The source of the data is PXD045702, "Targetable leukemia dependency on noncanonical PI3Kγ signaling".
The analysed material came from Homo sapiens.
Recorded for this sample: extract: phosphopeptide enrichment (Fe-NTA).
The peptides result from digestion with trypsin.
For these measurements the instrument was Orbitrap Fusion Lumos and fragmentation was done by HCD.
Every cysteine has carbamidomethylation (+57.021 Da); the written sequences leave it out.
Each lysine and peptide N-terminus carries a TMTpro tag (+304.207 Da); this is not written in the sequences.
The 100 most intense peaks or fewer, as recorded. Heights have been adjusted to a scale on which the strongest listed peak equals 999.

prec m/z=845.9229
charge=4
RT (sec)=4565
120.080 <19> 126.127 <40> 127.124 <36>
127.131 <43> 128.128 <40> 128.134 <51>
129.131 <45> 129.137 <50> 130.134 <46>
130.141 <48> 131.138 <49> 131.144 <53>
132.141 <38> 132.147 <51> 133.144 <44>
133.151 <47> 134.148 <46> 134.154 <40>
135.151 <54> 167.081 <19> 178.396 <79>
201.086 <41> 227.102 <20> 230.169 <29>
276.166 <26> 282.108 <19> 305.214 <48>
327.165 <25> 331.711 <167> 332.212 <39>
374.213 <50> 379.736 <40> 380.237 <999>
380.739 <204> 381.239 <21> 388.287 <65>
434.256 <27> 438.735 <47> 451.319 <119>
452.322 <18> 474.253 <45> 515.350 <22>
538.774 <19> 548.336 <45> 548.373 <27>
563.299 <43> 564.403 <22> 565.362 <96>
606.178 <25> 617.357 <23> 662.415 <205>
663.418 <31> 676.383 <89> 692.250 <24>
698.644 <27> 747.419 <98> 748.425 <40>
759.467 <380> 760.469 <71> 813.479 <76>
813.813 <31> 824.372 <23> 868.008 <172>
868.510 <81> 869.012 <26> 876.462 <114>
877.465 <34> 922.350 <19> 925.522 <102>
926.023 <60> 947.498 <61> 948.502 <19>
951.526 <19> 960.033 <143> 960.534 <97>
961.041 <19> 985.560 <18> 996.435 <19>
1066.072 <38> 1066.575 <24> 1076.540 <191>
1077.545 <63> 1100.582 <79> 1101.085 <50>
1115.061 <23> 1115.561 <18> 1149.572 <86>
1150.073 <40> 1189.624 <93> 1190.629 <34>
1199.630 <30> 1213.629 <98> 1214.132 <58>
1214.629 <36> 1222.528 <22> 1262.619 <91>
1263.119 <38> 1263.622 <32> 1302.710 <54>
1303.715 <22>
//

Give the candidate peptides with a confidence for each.
EELAEAEIIKDS(ph)PDS(ph)PEPPNK - firm

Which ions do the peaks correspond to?
126.127 reporter, 127.124 reporter, 127.131 reporter, 128.128 reporter, 128.134 reporter, 129.131 reporter, 129.137 reporter, 130.134 reporter, 130.141 reporter, 131.138 reporter, 131.144 reporter, 132.141 reporter, 132.147 reporter, 133.144 reporter, 133.151 reporter, 134.148 reporter, 134.154 reporter, 135.151 reporter, 201.086 internal AE, 227.102 internal PE, 305.214 intact tag, 331.711 y3²⁺, 332.212 y3²⁺ iso1, 380.237 y4²⁺, 380.739 y4²⁺ iso1, 381.239 y4²⁺ iso2, 434.256 b1, 451.319 y1, 452.322 y1 iso1, 548.336 y2-NH3, 563.299 b2, 565.362 y2, 606.178 internal PDS(ph)PE, 662.415 y3, 663.418 y3 iso1, 676.383 b3, 747.419 b4, 748.425 b4 iso1, 759.467 y4, 760.469 y4 iso1, 868.008 b10²⁺, 868.510 b10²⁺ iso1, 869.012 b10²⁺ iso2, 876.462 b5, 877.465 b5 iso1, 925.522 b11²⁺, 926.023 b11²⁺ iso1, 947.498 b6, 948.502 b6 iso1, 960.033 b12-H3PO4²⁺, 960.534 b12-H3PO4²⁺ iso1, 961.041 b12-H3PO4²⁺ iso2, 985.560 y6, 1066.072 b14-H3PO4²⁺, 1066.575 b14-H3PO4²⁺ iso1, 1076.540 b7, 1077.545 b7 iso1, 1115.061 b14²⁺, 1115.561 b14²⁺ iso1, 1149.572 b15-H3PO4²⁺, 1150.073 b15-H3PO4²⁺ iso1, 1189.624 b8, 1190.629 b8 iso1, 1262.619 b17-H3PO4²⁺, 1263.119 b17-H3PO4²⁺ iso1, 1263.622 b17-H3PO4²⁺ iso2, 1302.710 b9, 1303.715 b9 iso1

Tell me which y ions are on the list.
y1, y2, y3, y4 and y6.

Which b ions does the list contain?
b1, b2, b3, b4, b5, b6, b7, b8, b9, b10, b11 and b14.

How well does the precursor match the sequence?
The theoretical m/z is 845.9238, which gives an error of -1.0 ppm.